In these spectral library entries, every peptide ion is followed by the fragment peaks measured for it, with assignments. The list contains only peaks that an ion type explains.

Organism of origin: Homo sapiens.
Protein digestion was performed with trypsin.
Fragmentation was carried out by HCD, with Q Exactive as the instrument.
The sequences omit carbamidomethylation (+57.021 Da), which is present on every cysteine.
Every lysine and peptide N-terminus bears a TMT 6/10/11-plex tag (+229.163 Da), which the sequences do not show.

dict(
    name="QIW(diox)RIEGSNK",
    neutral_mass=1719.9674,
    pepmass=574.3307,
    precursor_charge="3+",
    data={230.170: (999, "whole tag"), 358.229: (430, "b1"), 376.276: (287, "y1"), 634.371: (273, "y4"), 516.802: (271, "y7^2+"), 471.310: (250, "b2"), 689.378: (235, "b3"), 763.413: (169, "y5"), 828.455: (145, "b4-NH3"), 876.490: (139, "y6"), 423.245: (122, "b4^2+"), 330.232: (119, "a1"), 544.308: (61, "b6^2+"), 568.655: (49, "p-NH3^3+"), 490.319: (46, "y2"), 443.314: (44, "a2"), 245.663: (42, "y2^2+"), 507.798: (40, "y7-H2O^2+"), 625.842: (36, "y8^2+"), 616.333: (35, "b8^2+"), 358.264: (34, "y1-H2O"), 941.543: (34, "b5-NH3"), 508.287: (31, "y7-NH3^2+"), 382.211: (30, "y5^2+")}
)
Reliability: probable, 90%